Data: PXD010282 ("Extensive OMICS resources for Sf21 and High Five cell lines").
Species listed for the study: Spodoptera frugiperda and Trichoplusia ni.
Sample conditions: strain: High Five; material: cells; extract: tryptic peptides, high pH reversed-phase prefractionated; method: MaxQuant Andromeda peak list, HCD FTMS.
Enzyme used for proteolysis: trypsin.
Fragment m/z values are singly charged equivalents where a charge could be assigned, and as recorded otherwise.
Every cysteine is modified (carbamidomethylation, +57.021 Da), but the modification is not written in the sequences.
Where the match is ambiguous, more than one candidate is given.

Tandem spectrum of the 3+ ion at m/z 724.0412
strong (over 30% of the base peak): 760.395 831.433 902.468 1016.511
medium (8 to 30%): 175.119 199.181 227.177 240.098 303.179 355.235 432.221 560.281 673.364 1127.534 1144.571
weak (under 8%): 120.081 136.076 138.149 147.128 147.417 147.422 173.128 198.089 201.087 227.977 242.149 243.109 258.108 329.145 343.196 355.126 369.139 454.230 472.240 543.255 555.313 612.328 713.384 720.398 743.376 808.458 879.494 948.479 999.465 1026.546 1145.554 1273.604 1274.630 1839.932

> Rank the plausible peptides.
LLQAEGLTAEQNAASLQEQR
Probability correct: 0.99

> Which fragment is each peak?
mz,ion
175.119,y1
303.179,y2
432.221,y3
560.281,y4
673.364,y5
760.395,y6
831.433,y7
902.468,y8
1016.511,y9
1144.571,y10
1273.604,y11
227.177,b2
355.235,b3
555.313,b5
612.328,b6
1026.546,b10
543.255,y4-NH3
743.376,y6-NH3
1127.534,y10-NH3
808.458,b8-H2O
879.494,b9-H2O
199.181,a2
201.087,int(AE)
240.098,int(EQ-H2O)
242.149,int(LQ)
243.109,int(QN)
258.108,int(EQ)
329.145,int(QAE)
343.196,int(GLTA)

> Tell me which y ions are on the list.
y1, y2, y3, y4, y5, y6, y7, y8, y9, y10 and y11.

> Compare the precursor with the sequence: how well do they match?
From the calculated m/z, 724.0415, an error of -0.4 ppm follows.

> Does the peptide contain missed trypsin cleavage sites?
None.